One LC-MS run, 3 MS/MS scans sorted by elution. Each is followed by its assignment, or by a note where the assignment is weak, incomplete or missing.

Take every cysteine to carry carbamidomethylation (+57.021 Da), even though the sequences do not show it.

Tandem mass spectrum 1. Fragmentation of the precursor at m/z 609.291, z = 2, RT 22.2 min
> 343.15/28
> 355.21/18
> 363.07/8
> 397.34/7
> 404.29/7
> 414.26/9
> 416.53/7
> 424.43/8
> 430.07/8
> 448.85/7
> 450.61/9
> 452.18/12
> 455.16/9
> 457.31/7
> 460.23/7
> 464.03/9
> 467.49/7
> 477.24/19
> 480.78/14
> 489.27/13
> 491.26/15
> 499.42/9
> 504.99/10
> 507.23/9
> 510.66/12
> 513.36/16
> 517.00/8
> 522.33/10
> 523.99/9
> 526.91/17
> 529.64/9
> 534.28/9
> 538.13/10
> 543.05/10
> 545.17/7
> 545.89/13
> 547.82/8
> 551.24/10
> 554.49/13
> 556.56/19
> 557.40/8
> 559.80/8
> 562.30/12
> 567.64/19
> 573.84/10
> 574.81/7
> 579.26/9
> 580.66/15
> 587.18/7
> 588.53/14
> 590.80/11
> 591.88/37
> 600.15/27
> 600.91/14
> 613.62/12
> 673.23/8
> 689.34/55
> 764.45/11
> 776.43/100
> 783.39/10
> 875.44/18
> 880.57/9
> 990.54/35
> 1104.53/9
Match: LNDVSPDGASSR [99%]
Formula: C48H80N16O21 | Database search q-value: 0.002
Matched peaks: 343.15 -> b3; 414.26 -> a4; 460.23 -> y5-NH3; 477.24 -> y5; 689.34 -> y7; 776.43 -> y8; 875.44 -> y9; 990.54 -> y10; 1104.53 -> y11

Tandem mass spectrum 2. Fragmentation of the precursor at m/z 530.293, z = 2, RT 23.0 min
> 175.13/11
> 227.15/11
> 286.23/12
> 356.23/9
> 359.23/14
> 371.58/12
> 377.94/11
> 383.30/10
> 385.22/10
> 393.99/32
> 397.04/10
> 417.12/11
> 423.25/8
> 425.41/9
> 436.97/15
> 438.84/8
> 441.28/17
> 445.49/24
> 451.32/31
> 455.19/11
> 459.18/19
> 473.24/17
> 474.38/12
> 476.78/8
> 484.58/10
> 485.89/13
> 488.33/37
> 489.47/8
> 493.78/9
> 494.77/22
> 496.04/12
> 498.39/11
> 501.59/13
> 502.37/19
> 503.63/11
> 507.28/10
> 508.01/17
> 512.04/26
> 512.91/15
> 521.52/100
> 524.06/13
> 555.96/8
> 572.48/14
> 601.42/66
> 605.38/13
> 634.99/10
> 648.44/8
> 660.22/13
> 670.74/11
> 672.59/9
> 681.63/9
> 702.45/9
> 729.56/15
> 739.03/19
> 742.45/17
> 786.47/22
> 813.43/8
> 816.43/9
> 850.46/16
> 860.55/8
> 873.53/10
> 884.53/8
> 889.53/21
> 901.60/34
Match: GTDGKIEAIR [99%]
Formula: C44H78N14O16 | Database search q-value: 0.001
Matched peaks: 175.13 -> y1; 359.23 -> y3; 393.99 -> y7 2+; 441.28 -> b5-H2O; 451.32 -> y8 2+; 459.18 -> b5; 488.33 -> y4; 489.47 -> y4 M+1; 521.52 -> p-H2O 2+; 572.48 -> b6; 601.42 -> y5; 729.56 -> y6; 786.47 -> y7; 901.60 -> y8

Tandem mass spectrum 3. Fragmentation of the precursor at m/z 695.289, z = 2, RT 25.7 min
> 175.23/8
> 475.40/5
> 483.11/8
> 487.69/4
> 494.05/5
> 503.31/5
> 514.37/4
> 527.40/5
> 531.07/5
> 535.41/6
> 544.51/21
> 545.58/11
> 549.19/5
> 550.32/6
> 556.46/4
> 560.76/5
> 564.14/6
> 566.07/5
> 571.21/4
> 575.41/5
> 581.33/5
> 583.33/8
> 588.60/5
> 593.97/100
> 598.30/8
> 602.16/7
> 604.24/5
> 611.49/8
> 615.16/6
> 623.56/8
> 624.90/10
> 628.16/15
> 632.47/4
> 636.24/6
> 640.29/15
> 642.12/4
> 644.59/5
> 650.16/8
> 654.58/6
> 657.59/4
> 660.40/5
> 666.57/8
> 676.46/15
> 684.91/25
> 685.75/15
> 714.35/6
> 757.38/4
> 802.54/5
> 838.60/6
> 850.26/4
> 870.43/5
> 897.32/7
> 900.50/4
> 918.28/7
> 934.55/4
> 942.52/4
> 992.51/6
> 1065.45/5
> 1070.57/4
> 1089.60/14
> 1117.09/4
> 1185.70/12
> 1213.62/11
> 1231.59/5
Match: unassigned

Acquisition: Experimental condition: run type: fraction series; organism: Candidatus Nanohaloarchaeum antarcticus with Halorubrum lacusprofundi (enrichment co-culture); material: cells (whole cell protein extract); extract: SDS-PAGE gel slice, in-gel trypsin digest; fraction: gel slice 175-315 kDa. Protease for the digest: trypsin. Measured on Orbitrap Fusion Lumos. Low-resolution MS/MS; allow 0.5 m/z on fragment masses.